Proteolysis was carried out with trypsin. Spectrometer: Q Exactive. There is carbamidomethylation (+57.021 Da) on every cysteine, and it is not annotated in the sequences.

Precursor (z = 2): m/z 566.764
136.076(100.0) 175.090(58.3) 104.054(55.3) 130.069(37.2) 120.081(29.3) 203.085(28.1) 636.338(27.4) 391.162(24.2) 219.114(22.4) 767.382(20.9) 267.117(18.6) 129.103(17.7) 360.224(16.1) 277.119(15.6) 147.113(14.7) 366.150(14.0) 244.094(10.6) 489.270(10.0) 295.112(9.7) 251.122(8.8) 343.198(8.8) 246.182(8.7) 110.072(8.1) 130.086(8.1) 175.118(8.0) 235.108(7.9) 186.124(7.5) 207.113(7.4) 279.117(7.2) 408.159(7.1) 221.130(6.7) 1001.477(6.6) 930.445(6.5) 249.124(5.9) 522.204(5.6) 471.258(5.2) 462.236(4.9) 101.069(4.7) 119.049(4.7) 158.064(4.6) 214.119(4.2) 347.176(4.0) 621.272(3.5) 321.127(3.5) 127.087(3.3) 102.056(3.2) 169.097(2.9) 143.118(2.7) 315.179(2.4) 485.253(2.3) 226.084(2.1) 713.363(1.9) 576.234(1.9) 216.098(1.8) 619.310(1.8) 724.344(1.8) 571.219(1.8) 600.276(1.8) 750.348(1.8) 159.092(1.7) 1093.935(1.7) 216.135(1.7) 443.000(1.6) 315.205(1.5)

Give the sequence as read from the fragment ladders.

Precursor at m/z 566.764 and 2+, hence neutral mass 1131.513 Da.

y series (read from the C-terminus; start 19.018, water plus a proton):
y1 147.113: +128.095 = K
y2 246.182: +99.069 = V
y3 360.224: +114.042 = N
y4 489.270: +129.046 = E
y5 636.338: +147.068 = F
y6 767.382: +131.044 = M
y7 930.445: +163.063 = Y
y8 1001.477: +71.032 = A
The last y ion falls 131.04 short of MH+, which corresponds to M

b ladder, read from the N-terminal end, beginning with a proton (1.007):
b2 203.085: +202.078 = possibly A + M, or D + S, or T + T
b3 366.150: +163.065 = Y

Result: MAYMFENVK, 1131.509 Da (calculated).

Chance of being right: 99%
Explained peaks:
147.113 y1
246.182 y2
360.224 y3
489.270 y4
636.338 y5
767.382 y6
930.445 y7
1001.477 y8
203.085 b2
366.150 b3
129.103 y1-H2O
130.086 y1-NH3
343.198 y3-NH3
471.258 y4-H2O
619.310 y5-NH3
750.348 y6-NH3
175.090 a2
186.124 internal NV-CO
207.113 internal AY-CO
214.119 internal NV
216.098 internal EN-CO
226.084 internal EN-H2O
235.108 internal AY
244.094 internal EN
249.124 internal FE-CO
251.122 internal MF-CO
267.117 internal YM-CO
277.119 internal FE
279.117 internal MF
295.112 internal YM
391.162 internal FEN
408.159 internal MFE
522.204 internal MFEN
102.056 imm E
104.054 imm M
120.081 imm F
136.076 imm Y